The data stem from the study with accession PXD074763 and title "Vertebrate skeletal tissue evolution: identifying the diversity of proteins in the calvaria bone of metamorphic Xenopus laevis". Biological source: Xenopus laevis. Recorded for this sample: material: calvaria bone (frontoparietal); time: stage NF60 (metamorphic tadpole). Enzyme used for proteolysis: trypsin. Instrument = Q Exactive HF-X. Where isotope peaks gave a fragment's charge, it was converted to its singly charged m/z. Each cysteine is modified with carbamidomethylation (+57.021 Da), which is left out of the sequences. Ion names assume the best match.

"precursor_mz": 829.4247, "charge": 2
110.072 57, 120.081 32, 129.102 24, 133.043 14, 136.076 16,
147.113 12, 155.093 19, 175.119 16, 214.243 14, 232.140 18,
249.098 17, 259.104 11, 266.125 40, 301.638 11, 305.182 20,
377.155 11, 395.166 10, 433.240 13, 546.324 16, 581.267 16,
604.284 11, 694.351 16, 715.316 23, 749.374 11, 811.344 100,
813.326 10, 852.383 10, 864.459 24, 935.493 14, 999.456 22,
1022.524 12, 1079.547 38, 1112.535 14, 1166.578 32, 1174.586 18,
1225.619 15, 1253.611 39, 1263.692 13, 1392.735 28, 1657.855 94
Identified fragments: 110.072 -> Imm-H, 120.081 -> Imm-F, 129.102 -> y1-H2O, 147.113 -> y1, 249.098 -> b2-NH3, 266.125 -> b2, 305.182 -> y3, 377.155 -> b3-H2O, 395.166 -> b3, 433.240 -> y4, 546.324 -> y5, 852.383 -> b7, 999.456 -> b8, 1112.535 -> b9, 1225.619 -> b10, 1263.692 -> y11, 1392.735 -> y12, 1657.855 -> precursor
What it could be:
* HQELSEQFLLQSAK: very likely, 90%
Modifications: none
Chemical formula: C73H116N20O24
Theoretical neutral mass: 1656.8471 Da
Explained intensity: 48%
Bond coverage: 8 of 13
Residues the ladder does not order: H1-Q2, L4-Q7, S12-A13